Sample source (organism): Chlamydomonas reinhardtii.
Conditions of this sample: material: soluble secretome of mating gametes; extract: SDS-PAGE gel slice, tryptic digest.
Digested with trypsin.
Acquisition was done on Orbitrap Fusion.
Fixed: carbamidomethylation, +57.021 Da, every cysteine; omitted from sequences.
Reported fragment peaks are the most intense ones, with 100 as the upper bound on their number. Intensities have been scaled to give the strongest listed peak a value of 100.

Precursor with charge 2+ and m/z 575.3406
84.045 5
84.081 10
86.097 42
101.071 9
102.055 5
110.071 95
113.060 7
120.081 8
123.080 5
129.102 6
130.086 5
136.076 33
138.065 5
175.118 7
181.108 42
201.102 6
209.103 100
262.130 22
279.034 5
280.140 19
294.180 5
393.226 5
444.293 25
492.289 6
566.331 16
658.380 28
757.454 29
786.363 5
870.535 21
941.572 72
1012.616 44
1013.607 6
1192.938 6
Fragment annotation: L/I immonium 86.097, H immonium 110.071, y1+ 175.118, a2+ 181.108, b2+ 209.103, b3-H2O+ 262.130, b3+ 280.140, b4+ 393.226, y4+ 444.293, b5+ 492.289, prec-H2O++ 566.331, y6+ 658.380, y7+ 757.454, y8+ 870.535, y9+ 941.572, y10+ 1012.616
Sequence: HAALVVDVLGR [high]
Calculated monoisotopic mass: 1148.6666 Da; Intensity explained: 82%; Protein: methionine--tRNA ligase (CHLRE_12g487100v5, A0A2K3D2C1); Position in protein: 181-191; Organism: Chlamydomonas reinhardtii; Neutral mass: 1148.667 Da; Stretches of unproven order: V6-D7, V8-G10